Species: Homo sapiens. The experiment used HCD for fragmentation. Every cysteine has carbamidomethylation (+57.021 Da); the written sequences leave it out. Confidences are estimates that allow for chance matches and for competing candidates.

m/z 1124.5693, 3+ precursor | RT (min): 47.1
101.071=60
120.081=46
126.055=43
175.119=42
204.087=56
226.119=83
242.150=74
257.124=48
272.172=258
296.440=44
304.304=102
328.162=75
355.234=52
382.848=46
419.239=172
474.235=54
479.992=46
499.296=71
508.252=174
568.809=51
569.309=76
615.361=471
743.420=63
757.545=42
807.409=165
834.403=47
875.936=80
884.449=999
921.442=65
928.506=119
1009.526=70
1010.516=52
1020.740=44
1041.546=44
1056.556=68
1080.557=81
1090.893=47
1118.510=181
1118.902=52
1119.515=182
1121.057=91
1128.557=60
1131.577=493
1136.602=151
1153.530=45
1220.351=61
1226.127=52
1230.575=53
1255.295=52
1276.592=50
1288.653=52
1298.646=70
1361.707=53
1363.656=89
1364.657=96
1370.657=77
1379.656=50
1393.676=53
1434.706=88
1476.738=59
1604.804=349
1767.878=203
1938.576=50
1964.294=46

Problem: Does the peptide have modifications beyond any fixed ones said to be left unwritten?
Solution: The answer is no.

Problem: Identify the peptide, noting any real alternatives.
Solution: SSHPVPTQSPLPFTQPGPAFNQQGQQPVFPR (prob. 99%)

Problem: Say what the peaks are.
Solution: 101.071: imm Q | 120.081: imm F | 175.119: y1 | 226.119: int(QP) | 257.124: int(QQ) | 272.172: y2 | 419.239: y3 | 474.235: int(PFTQ) | 508.252: b5 | 615.361: y5 | 743.420: y6 | 807.409: y14^2+ | 834.403: b8 | 875.936: y16-17^2+ | 884.449: y16^2+ | 921.442: b9 | 928.506: y8 | 1056.556: y9 | 1118.902: prec-17^3+ | 1121.057: y20^2+ | 1131.577: b11 | 1226.127: y22^2+ | 1298.646: y11 | 1370.657: b26-17^2+ | 1476.738: b14 | 1604.804: b15 | 1767.878: y16

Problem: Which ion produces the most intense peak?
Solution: m/z 884.449, ion y16^2+, the last 16 residues (PGPAFNQQGQQPVFPR), charge 2+.